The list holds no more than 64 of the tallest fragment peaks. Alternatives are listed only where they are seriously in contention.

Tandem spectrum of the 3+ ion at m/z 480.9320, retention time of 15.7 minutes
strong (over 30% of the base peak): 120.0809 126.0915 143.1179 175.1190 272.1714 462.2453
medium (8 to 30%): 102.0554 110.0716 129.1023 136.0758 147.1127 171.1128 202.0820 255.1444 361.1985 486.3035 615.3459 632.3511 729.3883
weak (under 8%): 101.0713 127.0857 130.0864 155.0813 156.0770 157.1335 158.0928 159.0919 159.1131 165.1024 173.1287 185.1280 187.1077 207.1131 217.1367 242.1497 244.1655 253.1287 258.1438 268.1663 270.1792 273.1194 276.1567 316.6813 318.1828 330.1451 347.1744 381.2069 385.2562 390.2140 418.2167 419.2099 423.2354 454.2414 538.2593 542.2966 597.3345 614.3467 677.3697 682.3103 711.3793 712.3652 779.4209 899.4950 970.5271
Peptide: GLVSNAK(ac)NETIPR
Probability: 0.99
Modified residues: acetylation on K7; Elemental formula: C61H105N19O21; Theoretical neutral mass: 1439.7732 Da; Bond coverage: 10 of 12; Protein match: DNA-directed RNA polymerase subunit beta' (rpoC, Q8CJT1); Organism: Streptomyces coelicolor; Order not shown by the fragments: G1-L2, S4-N5
Ion assignments: immonium E (102.0554) | immonium K(ac)-NH3 (126.0915) | a2 (143.1179) | y1-NH3 (158.0928) | b2 (171.1128) | y1 (175.1190) | y2-NH3 (255.1444) | b3 (270.1792) | y2 (272.1714) | internal-SNA (273.1194) | y3 (385.2562) | y4 (486.3035) | b6 (542.2966) | y5-H2O (597.3345) | y5 (615.3459) | y6-H2O (711.3793) | y6-NH3 (712.3652) | y6 (729.3883) | y7 (899.4950) | y8 (970.5271)

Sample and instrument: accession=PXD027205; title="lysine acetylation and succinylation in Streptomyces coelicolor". This sample is of Streptomyces coelicolor origin. The sample: strain: M145; material: mycelium cells; medium: TSB with 50 mM glucose; time: log phase, 2 days. The digestion used trypsin. Recorded with HCD fragmentation (instrument: Q Exactive HF-X).